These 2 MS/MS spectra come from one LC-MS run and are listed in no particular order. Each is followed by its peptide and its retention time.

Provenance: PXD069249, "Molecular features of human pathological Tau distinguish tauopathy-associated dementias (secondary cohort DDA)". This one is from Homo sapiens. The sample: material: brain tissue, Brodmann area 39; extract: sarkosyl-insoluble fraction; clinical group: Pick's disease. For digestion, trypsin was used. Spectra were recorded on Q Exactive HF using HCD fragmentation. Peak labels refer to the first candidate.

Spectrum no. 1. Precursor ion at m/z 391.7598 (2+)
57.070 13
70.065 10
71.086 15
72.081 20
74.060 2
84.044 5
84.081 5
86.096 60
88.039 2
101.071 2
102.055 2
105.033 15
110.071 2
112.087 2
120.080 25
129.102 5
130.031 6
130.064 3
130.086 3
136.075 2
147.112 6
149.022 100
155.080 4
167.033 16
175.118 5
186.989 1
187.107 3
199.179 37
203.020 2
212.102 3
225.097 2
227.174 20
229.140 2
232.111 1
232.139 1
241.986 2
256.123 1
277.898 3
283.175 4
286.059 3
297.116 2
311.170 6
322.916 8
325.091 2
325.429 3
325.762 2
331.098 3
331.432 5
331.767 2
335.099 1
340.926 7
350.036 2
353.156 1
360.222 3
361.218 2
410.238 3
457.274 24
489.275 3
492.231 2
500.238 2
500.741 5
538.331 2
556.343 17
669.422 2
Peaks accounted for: P immonium 70.065, V immonium 72.081, K-17 immonium 84.081, L/I immonium 86.096, y1-18 129.102, y1-17 130.086, y1 147.112, a2 199.179, int(PGG) 212.102, b2 227.174, y5^2 229.140, int(VPGG) 311.170, y4 360.222, y5 457.274, y6 556.343, y7 669.422
Top hit: LIVPGGVK
How sure: 0.99
Elution time: 31.6 minutes

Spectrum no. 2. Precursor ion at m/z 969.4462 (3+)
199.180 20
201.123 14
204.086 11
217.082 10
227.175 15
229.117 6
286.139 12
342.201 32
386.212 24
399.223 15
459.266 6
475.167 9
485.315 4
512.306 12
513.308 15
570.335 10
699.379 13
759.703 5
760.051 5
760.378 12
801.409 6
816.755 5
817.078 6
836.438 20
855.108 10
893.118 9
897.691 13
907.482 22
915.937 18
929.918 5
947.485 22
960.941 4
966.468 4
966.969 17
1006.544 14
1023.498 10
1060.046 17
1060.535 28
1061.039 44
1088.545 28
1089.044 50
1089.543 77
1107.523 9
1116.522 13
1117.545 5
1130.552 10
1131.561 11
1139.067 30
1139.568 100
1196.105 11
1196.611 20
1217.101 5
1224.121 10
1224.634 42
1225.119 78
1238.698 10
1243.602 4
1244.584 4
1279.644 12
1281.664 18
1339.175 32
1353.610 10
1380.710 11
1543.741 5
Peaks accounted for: b2 201.123, y3 386.212, y5 570.335, y6 699.379, y7 836.438, y8 907.482, y16^2 915.937, y17^2 966.468, y9 1006.544, y18^2 1023.498, y19-18^2 1107.523, y19^2 1116.522, y11 1279.644, y23^2 1353.610, y12 1380.710
Top hit: TVSEEEWNTGETYTC[Propionamide]VVAHEALPNR
How sure: 0.99
Elution time: 74.3 minutes